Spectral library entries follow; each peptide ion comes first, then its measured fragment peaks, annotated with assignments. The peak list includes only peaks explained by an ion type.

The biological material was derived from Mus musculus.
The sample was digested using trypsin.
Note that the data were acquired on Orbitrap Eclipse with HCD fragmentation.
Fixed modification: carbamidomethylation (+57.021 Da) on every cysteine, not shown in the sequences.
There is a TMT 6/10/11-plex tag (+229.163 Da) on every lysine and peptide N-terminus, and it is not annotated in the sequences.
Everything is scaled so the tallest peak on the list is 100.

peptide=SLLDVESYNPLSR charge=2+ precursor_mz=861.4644
(136.076,18) immonium Y
(158.092,5) y1-NH3
(175.119,33) y1
(230.170,100) tag ion
(245.124,5) y2-NH3
(289.207,11) a1
(317.202,28) b1
(325.186,4) int. NPL
(402.291,7) a2
(430.286,15) b2
(455.261,9) y4-NH3
(472.288,6) y4
(543.370,6) b3
(658.396,32) b4
(757.464,4) b5
(836.426,6) y7
(886.507,6) b6
(955.529,5) b7-H2O
(956.530,5) b7-H2O M+1
(973.539,5) b7
(1064.534,12) y9
(1250.643,4) b9
(1251.645,6) b9 M+1
P(correct): 99%